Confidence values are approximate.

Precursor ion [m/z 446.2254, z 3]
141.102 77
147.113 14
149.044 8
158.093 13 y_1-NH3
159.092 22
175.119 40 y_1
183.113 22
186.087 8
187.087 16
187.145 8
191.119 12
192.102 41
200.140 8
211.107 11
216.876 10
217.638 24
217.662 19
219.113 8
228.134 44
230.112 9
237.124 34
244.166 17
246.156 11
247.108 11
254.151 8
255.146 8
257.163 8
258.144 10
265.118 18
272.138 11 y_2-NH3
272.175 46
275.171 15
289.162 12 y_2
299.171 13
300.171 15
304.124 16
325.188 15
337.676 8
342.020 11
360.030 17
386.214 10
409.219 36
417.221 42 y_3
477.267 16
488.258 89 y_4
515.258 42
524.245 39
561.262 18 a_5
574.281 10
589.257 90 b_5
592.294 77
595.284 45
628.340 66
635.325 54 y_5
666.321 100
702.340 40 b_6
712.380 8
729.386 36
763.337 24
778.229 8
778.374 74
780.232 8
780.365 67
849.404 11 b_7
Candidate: SSREEIFAQNR [secure, 99%]
Theoretical neutral mass: 1335.6531 Da
Precursor mass error: +0.9 ppm
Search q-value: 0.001
Protein: Myosin heavy chain 14 (MYH14, A0AAA9S4Q7)
Position in protein: 1778-1788
Observed mass: 1335.654 Da

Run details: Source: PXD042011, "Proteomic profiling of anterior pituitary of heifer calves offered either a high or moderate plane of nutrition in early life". Species sampled: Bos taurus. Experimental condition: material: anterior pituitary; time: 21 weeks of age. Digest: trypsin. Run on Q Exactive HF, fragmented with HCD.